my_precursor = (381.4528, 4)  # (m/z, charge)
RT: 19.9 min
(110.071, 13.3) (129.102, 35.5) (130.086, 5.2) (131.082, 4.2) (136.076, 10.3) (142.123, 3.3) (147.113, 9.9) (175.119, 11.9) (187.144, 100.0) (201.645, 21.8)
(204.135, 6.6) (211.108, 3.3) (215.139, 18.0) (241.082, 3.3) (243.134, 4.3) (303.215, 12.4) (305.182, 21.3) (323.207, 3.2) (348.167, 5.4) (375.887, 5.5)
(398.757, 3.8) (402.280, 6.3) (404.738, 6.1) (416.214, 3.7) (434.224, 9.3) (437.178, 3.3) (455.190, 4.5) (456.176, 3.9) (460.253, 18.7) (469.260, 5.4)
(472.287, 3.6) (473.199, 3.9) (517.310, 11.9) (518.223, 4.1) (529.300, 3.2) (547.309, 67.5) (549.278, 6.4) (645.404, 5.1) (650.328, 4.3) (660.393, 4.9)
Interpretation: QENTIEYKDVKR (secure, 99%)
Modifications: none
Theoretical neutral mass: 1521.7787 Da
Error: +2.2 ppm
Backbone bonds with an ion: 8 of 11
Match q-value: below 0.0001
Measured neutral mass: 1521.782 Da
Fragment matches:
(110.071, 13.3) [?] (129.102, 35.5) [?] (130.086, 5.2) [?] (131.082, 4.2) [?] (136.076, 10.3) [imm(Y)] (142.123, 3.3) [?] (147.113, 9.9) [?] (175.119, 11.9) [y1] (187.144, 100.0) [?] (201.645, 21.8) [y3^2]
(204.135, 6.6) [?] (211.108, 3.3) [?] (215.139, 18.0) [?] (241.082, 3.3) [b2-NH3] (243.134, 4.3) [?] (303.215, 12.4) [y2] (305.182, 21.3) [?] (323.207, 3.2) [y5^2] (348.167, 5.4) [?] (375.887, 5.5) [?]
(398.757, 3.8) [?] (402.280, 6.3) [y3] (404.738, 6.1) [y6^2] (416.214, 3.7) [?] (434.224, 9.3) [?] (437.178, 3.3) [?] (455.190, 4.5) [b4-H2O] (456.176, 3.9) [b4-NH3] (460.253, 18.7) [y7-H2O^2] (469.260, 5.4) [y7^2]
(472.287, 3.6) [?] (473.199, 3.9) [b4] (517.310, 11.9) [y4] (518.223, 4.1) [?] (529.300, 3.2) [?] (547.309, 67.5) [?] (549.278, 6.4) [?] (645.404, 5.1) [y5] (650.328, 4.3) [?] (660.393, 4.9) [?]

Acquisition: This one is from Maribacter sp. MAR_2009_72. The sample: strain: MAR_2009_72 (DSM 29384); material: cells; medium: HaHa_100V with 0.3 g/L casamino acids; treatment: galactose; dose: 2 g/L; time: harvest at OD600 0.25. The digesting enzyme was trypsin. The measurements used Q Exactive HF as the mass spectrometer and HCD for fragmentation.